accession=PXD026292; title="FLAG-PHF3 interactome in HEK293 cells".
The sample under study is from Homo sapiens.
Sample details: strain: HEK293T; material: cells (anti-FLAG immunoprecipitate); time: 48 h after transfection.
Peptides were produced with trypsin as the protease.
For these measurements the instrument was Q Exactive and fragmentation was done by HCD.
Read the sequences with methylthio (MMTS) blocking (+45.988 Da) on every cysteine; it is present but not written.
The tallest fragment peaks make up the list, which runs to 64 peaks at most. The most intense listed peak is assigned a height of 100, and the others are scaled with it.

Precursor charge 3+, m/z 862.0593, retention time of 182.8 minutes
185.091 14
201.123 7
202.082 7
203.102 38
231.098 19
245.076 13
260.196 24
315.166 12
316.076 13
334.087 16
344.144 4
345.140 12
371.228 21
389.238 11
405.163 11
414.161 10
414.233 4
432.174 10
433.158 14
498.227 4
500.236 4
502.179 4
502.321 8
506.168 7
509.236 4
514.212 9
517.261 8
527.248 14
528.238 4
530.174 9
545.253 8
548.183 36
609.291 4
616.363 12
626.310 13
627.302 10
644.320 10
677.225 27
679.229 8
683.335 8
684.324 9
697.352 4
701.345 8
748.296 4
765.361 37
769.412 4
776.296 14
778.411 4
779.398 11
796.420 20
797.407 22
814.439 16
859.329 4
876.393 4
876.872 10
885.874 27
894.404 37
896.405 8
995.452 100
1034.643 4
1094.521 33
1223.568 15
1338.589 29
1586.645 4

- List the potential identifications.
  - TENSLVGLPSCVDEVTECNLELK, probability 99%

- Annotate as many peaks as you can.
  995.452: y8 | 203.102: a2 | 765.361: y6 | 894.404: y7 | 548.183: int(PSCVD) | 1094.521: y9 | 1338.589: y11 | 677.225: int(PSCVDE) | 885.874: y15(2+) | 260.196: y2 | 797.407: b8-NH3 | 371.228: y3-H2O | 796.420: b8-H2O | 231.098: b2 | 334.087: int(PSC) | 814.439: b8 | 1223.568: y10 | 185.091: int(PS) | 433.158: int(PSCV) | 527.248: b5-H2O | 316.076: int(PSC-H2O) | 245.076: int(DE) | 626.310: b6-H2O | 345.140: b3 | 616.363: y5 | 315.166: int(NSL) | 389.238: y3 | 414.161: b4-H2O | 644.320: b6 | 432.174: b4 | 627.302: b6-NH3 | 876.872: y15-H2O(2+) | 684.324: b7-NH3 | 545.253: b5 | 701.345: b7 | 683.335: b7-H2O | 517.261: a5 | 502.321: y4 | 201.123: int(SL) | 202.082: int(NS) | 344.144: int(VDE) | 1586.645: y13 | 498.227: y8(2+) | 414.233: int(NSLV) | 876.393: y7-H2O

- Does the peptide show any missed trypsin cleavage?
  No site was missed.